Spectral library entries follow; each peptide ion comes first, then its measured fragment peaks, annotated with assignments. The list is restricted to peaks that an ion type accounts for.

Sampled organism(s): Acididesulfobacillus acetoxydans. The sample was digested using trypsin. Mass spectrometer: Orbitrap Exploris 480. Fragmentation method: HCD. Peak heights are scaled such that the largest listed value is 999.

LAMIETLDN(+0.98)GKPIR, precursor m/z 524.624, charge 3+
[104.053,706] "imm M";
[157.134,903] "a2";
[175.120,364] "y1";
[185.129,899] "b2";
[187.145,350] "internal-TL-CO";
[215.140,366] "internal-TL";
[217.138,999] "internal-MI-CO";
[243.135,261] "internal-IE";
[245.133,299] "internal-MI";
[316.170,278] "b3";
[385.258,611] "y3";
[457.270,202] "y8^2+";
[507.786,502] "y9^2+";
[563.304,584] "y10-H2O^2+";
[570.378,633] "y5";
[572.309,876] "y10^2+";
[685.402,699] "y6";
[694.372,278] "y12^2+";
[729.894,221] "y13^2+";
[800.432,819] "y7";
[913.519,361] "y8";
[1014.565,585] "y9";
[1143.606,430] "y10"
Chance of being right: 0.99